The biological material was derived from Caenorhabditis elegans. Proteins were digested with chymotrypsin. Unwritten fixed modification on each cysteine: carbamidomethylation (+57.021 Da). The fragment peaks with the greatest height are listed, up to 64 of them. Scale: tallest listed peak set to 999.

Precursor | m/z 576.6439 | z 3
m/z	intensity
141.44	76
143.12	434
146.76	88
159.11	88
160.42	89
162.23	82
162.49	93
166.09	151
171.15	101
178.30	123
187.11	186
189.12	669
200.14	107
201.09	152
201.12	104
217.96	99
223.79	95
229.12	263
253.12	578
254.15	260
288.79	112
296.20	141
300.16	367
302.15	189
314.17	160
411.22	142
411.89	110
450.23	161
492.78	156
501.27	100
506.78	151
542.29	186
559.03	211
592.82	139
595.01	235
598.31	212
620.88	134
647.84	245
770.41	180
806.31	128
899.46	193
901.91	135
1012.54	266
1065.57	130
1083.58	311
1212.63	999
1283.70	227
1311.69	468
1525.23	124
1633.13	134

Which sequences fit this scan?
{"KAKNAQEELAEVVEGL": "99%"}

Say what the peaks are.
y2 at 189.12, b2 at 200.14, internal AE at 201.09, internal EV-28 at 201.12, internal EV at 229.12, y3-18 at 300.16, internal ELA at 314.17, b8(2+) at 450.23, b9(2+) at 506.78, b10(2+) at 542.29, b11-17(2+) at 598.31, b12-17(2+) at 647.84, b7 at 770.41, b8 at 899.46, b9 at 1012.54, b10-18 at 1065.57, b10 at 1083.58, b11 at 1212.63, a12 at 1283.70, b12 at 1311.69

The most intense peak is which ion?
It is b11 at m/z 1212.63: the first 11 residues (KAKNAQEELAE), charge 1+.

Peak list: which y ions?
y2.